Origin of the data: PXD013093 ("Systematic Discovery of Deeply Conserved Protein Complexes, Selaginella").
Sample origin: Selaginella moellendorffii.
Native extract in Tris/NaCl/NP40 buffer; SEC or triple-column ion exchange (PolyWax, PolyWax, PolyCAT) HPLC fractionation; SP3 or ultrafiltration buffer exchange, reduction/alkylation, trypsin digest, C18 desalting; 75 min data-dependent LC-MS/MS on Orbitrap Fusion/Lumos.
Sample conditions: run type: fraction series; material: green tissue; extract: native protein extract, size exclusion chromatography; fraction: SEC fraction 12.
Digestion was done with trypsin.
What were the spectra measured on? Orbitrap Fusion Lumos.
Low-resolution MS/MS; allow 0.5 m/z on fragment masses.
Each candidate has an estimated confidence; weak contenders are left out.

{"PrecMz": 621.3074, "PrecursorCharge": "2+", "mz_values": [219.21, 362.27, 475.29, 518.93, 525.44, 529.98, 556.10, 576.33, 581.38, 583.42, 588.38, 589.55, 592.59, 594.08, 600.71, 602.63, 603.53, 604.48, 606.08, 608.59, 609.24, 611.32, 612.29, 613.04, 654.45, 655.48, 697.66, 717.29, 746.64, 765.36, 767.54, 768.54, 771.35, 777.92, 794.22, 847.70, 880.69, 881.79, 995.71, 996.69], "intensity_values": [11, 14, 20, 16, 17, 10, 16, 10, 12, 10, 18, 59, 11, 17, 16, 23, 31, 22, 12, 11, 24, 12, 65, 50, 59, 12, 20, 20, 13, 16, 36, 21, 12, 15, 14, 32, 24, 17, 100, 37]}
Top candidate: M[+15.9949]VDLLENYTK, probability 99%
Modified residues: oxidation on M1
Elemental formula: C54H88N12O19S
Explained intensity: 49%
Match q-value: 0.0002
Fragment matches: a2 = 219.21; b3 = 362.27; b4 = 475.29; y4 = 525.44; b5 = 588.38; precursor-H2O(2+) = 612.29; y5 = 654.45; y5 iso1 = 655.48; b6 = 717.29; y6 = 767.54; y6 iso1 = 768.54; y7 = 880.69; y7 iso1 = 881.79; y8 = 995.71; y8 iso1 = 996.69